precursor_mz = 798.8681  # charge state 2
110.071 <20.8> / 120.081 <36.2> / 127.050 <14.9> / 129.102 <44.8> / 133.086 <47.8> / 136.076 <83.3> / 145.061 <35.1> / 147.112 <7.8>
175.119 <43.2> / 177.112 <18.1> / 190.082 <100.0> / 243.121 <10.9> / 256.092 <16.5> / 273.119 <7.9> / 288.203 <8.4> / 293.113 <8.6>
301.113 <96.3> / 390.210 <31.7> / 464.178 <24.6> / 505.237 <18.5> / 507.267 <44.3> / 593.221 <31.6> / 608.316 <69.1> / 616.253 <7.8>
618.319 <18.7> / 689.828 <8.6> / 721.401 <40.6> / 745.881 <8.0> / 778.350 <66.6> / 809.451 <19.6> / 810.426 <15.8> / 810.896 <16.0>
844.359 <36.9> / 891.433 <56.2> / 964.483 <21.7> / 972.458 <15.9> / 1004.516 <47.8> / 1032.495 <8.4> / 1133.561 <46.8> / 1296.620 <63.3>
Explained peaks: 175.12 y1; 390.21 y3; 505.24 y4; 618.32 y5; 778.35 y6; 891.43 y7; 1004.52 y8; 1133.56 y9; 1296.62 y10; 301.11 b2; 464.18 b3; 593.22 b4; 145.06 a1; 273.12 a2; 293.11 internal YE; 136.08 immonium Y
Best hit: [+57.0215]-DQYELLC[+57.0215]LDNTR
Reliability: 0.60
Also possible: D[+57.0215]QYELLC[+57.0215]LDNTR, probability 0.10
Observed mass: 1595.722 Da

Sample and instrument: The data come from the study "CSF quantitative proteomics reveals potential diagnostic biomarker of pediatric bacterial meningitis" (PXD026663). The sample was obtained from Homo sapiens. Recorded for this sample: material: cerebrospinal fluid. Proteins were subjected to digestion with trypsin. Run on Q Exactive. The software merged each recognised isotope cluster into one peak at charge 1.